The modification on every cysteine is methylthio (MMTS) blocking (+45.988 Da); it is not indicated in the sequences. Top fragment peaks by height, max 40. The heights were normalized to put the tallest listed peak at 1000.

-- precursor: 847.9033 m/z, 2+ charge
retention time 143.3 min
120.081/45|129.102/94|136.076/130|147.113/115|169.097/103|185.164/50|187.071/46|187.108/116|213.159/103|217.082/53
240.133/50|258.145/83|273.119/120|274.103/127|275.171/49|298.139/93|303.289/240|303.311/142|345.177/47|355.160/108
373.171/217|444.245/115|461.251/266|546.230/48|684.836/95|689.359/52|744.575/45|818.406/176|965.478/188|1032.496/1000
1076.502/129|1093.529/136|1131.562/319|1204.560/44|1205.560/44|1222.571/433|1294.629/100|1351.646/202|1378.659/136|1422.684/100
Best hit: SGQAGYVPCNILAEAR (prob. 90%)
Modified residues: only the fixed ones | Chemical formula: C71H115N21O23S2 | Monoisotopic mass: 1693.7916 Da | Explained intensity: 35% | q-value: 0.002 | Protein: Epidermal growth factor receptor kinase substrate 8-like protein 2 (Eps8l2, Q99K30) | Position in protein: 538-553 | Taxon: Mus musculus | Order taken from the database: S1-Q3, P8-R16
Fragment ions:
| m/z | ion |
|---|---|
| 1032.496 | y9 |
| 1131.562 | y10 |
| 1294.629 | y11 |
| 1351.646 | y12 |
| 1422.684 | y13 |
| 273.119 | b3 |
| 546.230 | b6-H2O |
| 136.076 | imm. Y |
Probably co-isolated: VSEGVEQFEDIWQK, 2+, precursor 847.41. Ions: y1 147.113, b2 187.108, y2 275.171, b4 373.171, y3 461.251, y5 689.359, y6 818.406, y8 1093.529, y9 1222.571, y11 1378.659

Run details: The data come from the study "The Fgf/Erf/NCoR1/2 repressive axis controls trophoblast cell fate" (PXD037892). Sample species: Mus musculus. Experimental condition: strain: TSGFP trophoblast stem cell line; material: trophoblast stem cells; genotype: Tbl1x-3xFlag overexpression; treatment: PD0325901; dose: 3 µM; extract: anti-FLAG co-immunoprecipitation of nuclear extract, on-bead digest; method: Q Exactive HF. Protein digestion was performed with trypsin. Spectra were acquired by HCD fragmentation.